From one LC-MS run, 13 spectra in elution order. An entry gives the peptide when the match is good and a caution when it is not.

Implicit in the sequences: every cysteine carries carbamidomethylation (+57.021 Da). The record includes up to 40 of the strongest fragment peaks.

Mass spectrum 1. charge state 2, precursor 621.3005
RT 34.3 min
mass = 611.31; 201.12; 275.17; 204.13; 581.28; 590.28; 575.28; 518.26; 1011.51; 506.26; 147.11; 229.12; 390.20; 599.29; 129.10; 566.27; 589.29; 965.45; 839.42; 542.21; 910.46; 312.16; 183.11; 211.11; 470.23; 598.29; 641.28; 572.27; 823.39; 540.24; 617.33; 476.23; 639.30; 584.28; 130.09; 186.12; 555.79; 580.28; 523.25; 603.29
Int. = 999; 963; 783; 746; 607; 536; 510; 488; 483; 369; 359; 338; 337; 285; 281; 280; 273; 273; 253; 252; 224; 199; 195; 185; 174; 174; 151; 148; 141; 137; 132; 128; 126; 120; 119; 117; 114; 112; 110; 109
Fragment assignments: 147.11 is y1 +K, 204.13 is y2 +G, 275.17 is y3 +A, 542.21 is y6 +GAD[Cation:Al], 641.28 is y7 +V, 229.12 is b2 +EV, 129.10 is y1-H2O, 130.09 is y1-NH3, 186.12 is y2-H2O, 823.39 is y9-H2O, 211.11 is b2-H2O, 312.16 is b3-H2O, 470.23 is b5-H2O, 201.12 is a2
Top candidate: EVTASLVGADAGK and an aluminium ion in place of three protons (+23.958 Da), position not fixed by the fragments
Match probability: 0.90
Alternatives: none in contention
From protein: Allophycocyanin beta chain (apcB, Q01952)

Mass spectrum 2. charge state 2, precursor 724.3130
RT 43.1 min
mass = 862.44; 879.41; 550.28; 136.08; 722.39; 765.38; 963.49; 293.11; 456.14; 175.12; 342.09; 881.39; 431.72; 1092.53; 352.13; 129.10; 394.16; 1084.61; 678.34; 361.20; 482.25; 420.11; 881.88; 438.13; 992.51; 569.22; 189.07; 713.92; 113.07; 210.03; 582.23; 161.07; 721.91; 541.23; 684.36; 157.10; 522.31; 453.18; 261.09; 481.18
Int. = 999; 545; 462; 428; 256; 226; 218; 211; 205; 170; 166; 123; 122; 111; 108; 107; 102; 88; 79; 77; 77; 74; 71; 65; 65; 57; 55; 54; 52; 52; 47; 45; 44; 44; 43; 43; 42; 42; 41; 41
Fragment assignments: 175.12 is y1 +R, 550.28 is y4 +PFM, 678.34 is y5 +Q, 765.38 is y6 +S, 879.41 is y7 +N, 992.51 is y8 +I, 342.09 is b3 +D[Dehydrated]DE, 456.14 is b4 +N, 569.22 is b5 +I, 438.13 is b4-H2O, 541.23 is a5
Top candidate: D[Dehydrated]DENINSQPFMR
Match probability: 0.40
Alternatives: DD[Dehydrated]ENINSQPFMR (0.40); DDE[Dehydrated]NINSQPFMR (0.10)
From protein: Ribulose bisphosphate carboxylase large chain (cbbL, P54205)

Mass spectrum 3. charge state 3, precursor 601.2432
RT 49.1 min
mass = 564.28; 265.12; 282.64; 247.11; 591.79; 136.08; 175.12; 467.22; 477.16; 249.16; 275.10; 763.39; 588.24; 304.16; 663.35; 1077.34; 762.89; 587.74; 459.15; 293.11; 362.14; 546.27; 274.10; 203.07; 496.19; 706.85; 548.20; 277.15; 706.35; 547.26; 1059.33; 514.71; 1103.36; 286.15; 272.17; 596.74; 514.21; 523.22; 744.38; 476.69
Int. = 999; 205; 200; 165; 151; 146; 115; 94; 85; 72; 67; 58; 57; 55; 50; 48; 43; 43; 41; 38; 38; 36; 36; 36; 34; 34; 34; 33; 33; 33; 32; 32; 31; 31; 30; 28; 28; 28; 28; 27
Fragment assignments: 175.12 is y1 +R, 304.16 is y2 +E, 467.22 is y3 +Y, 564.28 is y4 +P, 282.64 is y4++, 663.35 is y5 +V, 293.11 is b2 +EY, 286.15 is y2-H2O, 546.27 is y4-H2O, 275.10 is b2-H2O, 362.14 is b3-H2O, 265.12 is a2, 136.08 is immonium Y
Top candidate: EYSDAFGEDTVPYER plus an aluminium ion in place of three protons (+23.958 Da), site not determined
Match probability: 0.40
Alternatives: none in contention

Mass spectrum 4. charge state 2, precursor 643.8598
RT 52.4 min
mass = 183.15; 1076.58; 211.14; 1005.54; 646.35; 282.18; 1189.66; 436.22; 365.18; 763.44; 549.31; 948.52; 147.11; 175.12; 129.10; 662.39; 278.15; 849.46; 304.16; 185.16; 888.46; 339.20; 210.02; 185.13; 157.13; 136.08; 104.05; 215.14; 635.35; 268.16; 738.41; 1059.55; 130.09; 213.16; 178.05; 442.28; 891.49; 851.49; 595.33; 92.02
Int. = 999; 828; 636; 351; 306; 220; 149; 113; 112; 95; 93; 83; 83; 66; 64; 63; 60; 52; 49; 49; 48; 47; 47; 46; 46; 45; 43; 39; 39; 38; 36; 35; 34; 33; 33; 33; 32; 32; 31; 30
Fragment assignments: 175.12 is y1 +R, 442.28 is y4 +PIG, 888.46 is y8, 215.14 is b2 +IT, 436.22 is y8-NH3++, 268.16 is b3-H2O, 635.35 is precursor-NH3++, 104.05 is immonium M
Top candidate: ITAIDAM[Oxidation]IPIGR
Match probability: 0.35
Alternatives: none in contention

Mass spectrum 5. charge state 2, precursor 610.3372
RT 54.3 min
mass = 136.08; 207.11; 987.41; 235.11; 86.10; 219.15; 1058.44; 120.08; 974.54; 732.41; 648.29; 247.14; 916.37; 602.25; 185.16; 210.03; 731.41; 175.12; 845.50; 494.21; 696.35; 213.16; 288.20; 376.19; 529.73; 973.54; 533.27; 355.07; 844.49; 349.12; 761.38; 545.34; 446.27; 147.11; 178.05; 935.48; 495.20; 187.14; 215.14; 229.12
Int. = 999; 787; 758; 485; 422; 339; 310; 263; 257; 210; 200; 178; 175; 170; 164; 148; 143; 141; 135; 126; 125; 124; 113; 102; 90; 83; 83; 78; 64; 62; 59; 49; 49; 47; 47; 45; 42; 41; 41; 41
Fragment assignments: 175.12 is y1 +R, 288.20 is y2 +I, 446.27 is y4 +SA, 545.34 is y5 +V, 731.41 is y7 +GQ[Deamidated], 844.49 is y8 +L, 973.54 is y9 +E, 247.14 is b2 +FV, 376.19 is b3 +E, 219.15 is a2, 86.10 is immonium L/I, 120.08 is immonium F
Top candidate: FVELGQ[Deamidated]VSAIR
Match probability: 0.95
Alternatives: none in contention
Mods: deamidation on Q6 | Error: -0.8 ppm | Intensity explained: 25% | From protein: Phycobiliprotein ApcE (apcE, Q55544) | Order taken from the database: F1-V2, G5-Q6, S8-A9

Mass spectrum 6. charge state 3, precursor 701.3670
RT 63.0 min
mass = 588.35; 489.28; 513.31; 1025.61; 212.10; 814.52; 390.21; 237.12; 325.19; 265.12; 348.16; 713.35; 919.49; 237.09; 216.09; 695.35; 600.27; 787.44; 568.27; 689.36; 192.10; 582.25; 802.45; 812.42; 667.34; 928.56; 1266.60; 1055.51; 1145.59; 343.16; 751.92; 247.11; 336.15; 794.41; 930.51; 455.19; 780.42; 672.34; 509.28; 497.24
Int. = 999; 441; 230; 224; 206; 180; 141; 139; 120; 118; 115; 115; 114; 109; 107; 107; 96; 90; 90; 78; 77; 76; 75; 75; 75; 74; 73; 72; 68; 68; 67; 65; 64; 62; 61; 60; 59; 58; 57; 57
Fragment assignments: 390.21 is y3 +NTR, 489.28 is y4 +V, 588.35 is y5 +V, 814.52 is y7 +II, 928.56 is y8 +N, 1025.61 is y9 +P, 513.31 is y9++, 751.92 is y14++, 787.44 is y15++ +A, 919.49 is y17++ +TY, 265.12 is b2 +YT, 600.27 is b5 +TYA, 713.35 is b6 +I, 812.42 is b7 +V, 1145.59 is y10-NH3, 247.11 is b2-H2O, 348.16 is b3-H2O, 582.25 is b5-H2O, 695.35 is b6-H2O, 794.41 is b7-H2O, 325.19 is int PNI, 336.15 is int TYA
Top candidate: YTTYAIVAGDPNIIVVNTR, carrying a sodium ion in place of a proton (+21.982 Da) at an undetermined site
Match probability: 0.90
Alternatives: none in contention
From protein: Phycobiliprotein ApcE (apcE, Q55544)

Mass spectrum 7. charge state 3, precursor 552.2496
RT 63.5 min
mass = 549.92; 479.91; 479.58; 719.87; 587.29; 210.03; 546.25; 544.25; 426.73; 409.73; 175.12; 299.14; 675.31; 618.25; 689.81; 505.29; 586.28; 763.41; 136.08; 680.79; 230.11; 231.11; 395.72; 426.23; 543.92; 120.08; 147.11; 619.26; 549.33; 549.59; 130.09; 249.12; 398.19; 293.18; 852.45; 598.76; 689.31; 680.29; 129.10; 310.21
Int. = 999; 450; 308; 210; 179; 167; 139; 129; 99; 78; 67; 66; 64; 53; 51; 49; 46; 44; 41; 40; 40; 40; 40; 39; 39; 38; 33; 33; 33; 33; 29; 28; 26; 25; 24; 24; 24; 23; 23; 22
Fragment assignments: 147.11 is y1 +K, 689.81 is y12++, 129.10 is y1-H2O, 130.09 is y1-NH3, 249.12 is a2, 546.25 is precursor-H2O+++, 120.08 is immonium F, 136.08 is immonium Y
Top candidate: EFIEGLGTSELYMK with a calcium ion in place of two protons (+37.947 Da) (unlocalised)
Match probability: 0.30
Alternatives: none in contention

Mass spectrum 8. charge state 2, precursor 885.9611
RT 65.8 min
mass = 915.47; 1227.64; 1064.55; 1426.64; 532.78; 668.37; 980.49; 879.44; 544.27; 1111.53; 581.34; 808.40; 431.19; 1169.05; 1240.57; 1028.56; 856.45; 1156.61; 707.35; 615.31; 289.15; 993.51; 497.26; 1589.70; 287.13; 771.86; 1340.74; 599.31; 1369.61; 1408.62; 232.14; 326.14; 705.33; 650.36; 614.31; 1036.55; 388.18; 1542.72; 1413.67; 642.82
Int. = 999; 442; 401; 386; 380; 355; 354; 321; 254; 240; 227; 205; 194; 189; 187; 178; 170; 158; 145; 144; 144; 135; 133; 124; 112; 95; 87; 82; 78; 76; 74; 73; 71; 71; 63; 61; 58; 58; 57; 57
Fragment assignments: 232.14 is y2 +GR, 705.33 is y7, 915.47 is y9 +PI, 1028.56 is y10 +I, 1156.61 is y11 +Q, 1227.64 is y12 +A, 1340.74 is y13 +I, 431.19 is b4, 544.27 is b5 +I, 615.31 is b6 +A, 856.45 is b8 +QI, 287.13 is int TGQ
Top candidate: [Carbamyl]-TTGQIAQIPIGDAMVGR
Match probability: 0.35
Alternatives: none in contention

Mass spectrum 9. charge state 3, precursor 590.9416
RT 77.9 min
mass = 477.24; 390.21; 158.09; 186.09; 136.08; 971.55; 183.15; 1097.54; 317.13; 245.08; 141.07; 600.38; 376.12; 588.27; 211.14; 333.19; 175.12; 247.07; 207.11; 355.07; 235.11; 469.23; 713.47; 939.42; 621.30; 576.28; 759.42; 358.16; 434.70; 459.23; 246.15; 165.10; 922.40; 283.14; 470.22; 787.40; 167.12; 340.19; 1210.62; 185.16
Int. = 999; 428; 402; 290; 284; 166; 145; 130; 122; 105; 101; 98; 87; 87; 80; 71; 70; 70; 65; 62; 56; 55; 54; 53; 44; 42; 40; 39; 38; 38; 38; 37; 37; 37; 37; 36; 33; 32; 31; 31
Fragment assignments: 175.12 is y1 +R, 246.15 is y2 +A, 333.19 is y3 +S, 390.21 is y4 +G, 477.24 is y5 +S, 588.27 is y6 +E[Dehydrated], 1097.54 is y10, 1210.62 is y11 +L, 186.09 is b2 +NA, 317.13 is b3 +M, 459.23 is y5-H2O, 158.09 is a2, 207.11 is int AY-CO, 235.11 is int AY, 245.08 is int DE, 247.07 is int MD, 358.16 is int DEL, 376.12 is int MDE, 136.08 is immonium Y
Top candidate: NAMDELKAYFE[Dehydrated]SGSAR
Match probability: 0.80
Alternatives: none in contention

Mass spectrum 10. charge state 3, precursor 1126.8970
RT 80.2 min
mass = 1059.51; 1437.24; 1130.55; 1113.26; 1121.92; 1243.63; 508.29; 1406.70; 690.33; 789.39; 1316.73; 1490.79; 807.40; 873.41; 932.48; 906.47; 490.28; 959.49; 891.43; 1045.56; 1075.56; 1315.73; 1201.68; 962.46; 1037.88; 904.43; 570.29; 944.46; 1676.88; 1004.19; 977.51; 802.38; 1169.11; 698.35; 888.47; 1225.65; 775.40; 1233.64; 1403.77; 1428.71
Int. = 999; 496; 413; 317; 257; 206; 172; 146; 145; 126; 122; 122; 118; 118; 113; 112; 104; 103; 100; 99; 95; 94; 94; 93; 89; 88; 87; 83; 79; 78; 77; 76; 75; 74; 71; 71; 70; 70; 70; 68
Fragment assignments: 570.29 is y5, 698.35 is y7 +GA, 962.46 is y9 +YT, 1059.51 is y10 +P, 1130.55 is y11 +A, 1243.63 is y12 +L, 1406.70 is y13 +Y, 807.40 is b8, 906.47 is b9 +V, 977.51 is b10 +A, 1233.64 is b13 +ANA, 944.46 is y9-H2O, 690.33 is b7-H2O, 789.39 is b8-H2O, 888.47 is b9-H2O, 959.49 is b10-H2O
Top candidate: GAMAYTIVVAANANDPATLQYLAPYTGATLAEH
Match probability: 0.90
Alternatives: none in contention
Mods: none | Error: +2.7 ppm | Intensity explained: 49% | From protein: ATP synthase subunit alpha (atpA, P27179) | Order taken from the database: G1-V8, A11-A13, N14-Q20, Y25-T26, G27-A28, T29-H33

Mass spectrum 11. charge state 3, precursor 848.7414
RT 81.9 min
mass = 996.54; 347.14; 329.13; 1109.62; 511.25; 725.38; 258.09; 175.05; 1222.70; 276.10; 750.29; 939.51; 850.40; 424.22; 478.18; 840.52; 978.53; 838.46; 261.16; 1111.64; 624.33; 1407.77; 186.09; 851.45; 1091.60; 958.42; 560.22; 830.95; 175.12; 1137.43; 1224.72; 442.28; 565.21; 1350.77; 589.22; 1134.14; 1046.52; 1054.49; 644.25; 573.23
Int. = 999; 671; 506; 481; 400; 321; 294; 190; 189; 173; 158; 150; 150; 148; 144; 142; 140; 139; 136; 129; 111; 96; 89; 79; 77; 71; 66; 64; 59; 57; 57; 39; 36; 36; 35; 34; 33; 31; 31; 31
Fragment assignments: 261.16 is y2 +NK, 424.22 is y3 +Y, 511.25 is y4 +S, 624.33 is y5 +L, 725.38 is y6 +T, 838.46 is y7 +L, 939.51 is y8 +T, 996.54 is y9 +G, 1109.62 is y10 +I, 1222.70 is y11 +L, 1350.77 is y12 +Q, 1407.77 is y13 +G, 175.05 is b1 +[Carbamyl]-M, 276.10 is b2 +T, 347.14 is b3 +A, 478.18 is b4 +M, 565.21 is b5 +S, 750.29 is b7 +NA, 1137.43 is b11, 978.53 is y9-H2O, 1091.60 is y10-H2O, 258.09 is b2-H2O, 329.13 is b3-H2O, 186.09 is int NA
Top candidate: [Carbamyl]-MTAMSNASDNAGQLIGTLTLSYNK
Match probability: 0.90
Alternatives: none in contention
Mods: carbamylation on the N-terminus | Error: +1.1 ppm | Intensity explained: 85% | From protein: ATP synthase gamma chain (atpG, P17253) | Order taken from the database: N6-A7, S8-A11, N23-K24

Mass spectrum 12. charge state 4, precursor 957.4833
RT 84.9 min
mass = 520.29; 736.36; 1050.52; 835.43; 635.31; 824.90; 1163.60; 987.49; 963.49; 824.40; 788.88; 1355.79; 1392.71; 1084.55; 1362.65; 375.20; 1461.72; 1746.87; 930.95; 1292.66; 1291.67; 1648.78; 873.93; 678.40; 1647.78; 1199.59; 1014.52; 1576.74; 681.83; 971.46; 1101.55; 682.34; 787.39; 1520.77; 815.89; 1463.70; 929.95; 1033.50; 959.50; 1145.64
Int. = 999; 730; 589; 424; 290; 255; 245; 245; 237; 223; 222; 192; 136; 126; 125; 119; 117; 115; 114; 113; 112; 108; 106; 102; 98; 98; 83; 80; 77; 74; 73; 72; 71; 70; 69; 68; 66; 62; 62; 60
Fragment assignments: 520.29 is y4, 635.31 is y5 +D, 736.36 is y6 +T, 835.43 is y7 +V, 963.49 is y8 +Q, 1050.52 is y9 +S, 1163.60 is y10 +L, 1291.67 is y11 +Q, 1392.71 is y12 +T, 1520.77 is y13 +Q, 375.20 is b3 +LNF, 1033.50 is y9-NH3, 929.95 is b17-H2O++, 1292.66 is y11 isotope
Top candidate: LNFM[Oxidation]GSAHLIDYVDAVNLSSAAQTQLSQVTDPTFR with an M+1 precursor
Match probability: 0.70
Alternatives: LNFMGSAH[Oxidation]LIDYVDAVNLSSAAQTQLSQVTDPTFR with an M+1 precursor (0.10); LNFM[Oxidation]GSAHLIDYVDAVN[Deamidated]LSSAAQTQLSQVTDPTFR (0.05)
From protein: Uncharacterized protein sll1526 (sll1526, P74360)

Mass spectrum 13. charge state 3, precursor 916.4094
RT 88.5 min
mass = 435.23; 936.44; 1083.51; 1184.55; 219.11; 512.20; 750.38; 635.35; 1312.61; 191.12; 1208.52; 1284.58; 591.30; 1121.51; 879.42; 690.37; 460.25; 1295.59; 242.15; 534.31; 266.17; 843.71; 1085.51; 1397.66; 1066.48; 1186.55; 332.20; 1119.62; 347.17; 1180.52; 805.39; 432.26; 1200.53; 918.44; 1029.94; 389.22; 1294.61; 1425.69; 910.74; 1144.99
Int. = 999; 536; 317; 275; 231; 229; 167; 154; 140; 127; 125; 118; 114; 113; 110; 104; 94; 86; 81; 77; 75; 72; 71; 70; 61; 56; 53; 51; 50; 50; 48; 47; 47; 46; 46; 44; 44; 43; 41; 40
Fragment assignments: 435.23 is y3 +PYR, 534.31 is y4 +V, 635.35 is y5 +T, 750.38 is y6 +D, 879.42 is y7 +E, 936.44 is y8 +G, 1083.51 is y9 +F, 1184.55 is y10 +T, 1312.61 is y11 +Q, 1425.69 is y12 +L, 1208.52 is y21++, 843.71 is y22+++ +I, 219.11 is b2 +AF, 332.20 is b3 +I, 389.22 is b4 +G, 460.25 is b5 +A, 591.30 is b6 +M, 690.37 is b7 +V, 918.44 is y8-H2O, 1066.48 is y9-NH3, 1294.61 is y11-H2O, 1295.59 is y11-NH3, 191.12 is a2, 432.26 is a5, 910.74 is precursor-NH3+++, 242.15 is int LQ
Top candidate: AFIGAMVNGMEYLQTFGEDTVPYR, carrying a calcium ion in place of two protons (+37.947 Da) at an undetermined site
Match probability: 0.90
Alternatives: none in contention
From protein: Phycobiliprotein ApcE (apcE, Q55544)

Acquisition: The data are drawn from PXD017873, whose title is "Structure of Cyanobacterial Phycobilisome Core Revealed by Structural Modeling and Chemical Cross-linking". The biological material was derived from Synechocystis sp. PCC 6803 substr. GT-S. Experimental condition: treatment: BS3 chemical cross-linking. The digest was prepared with trypsin. Spectra were acquired on Q Exactive HF.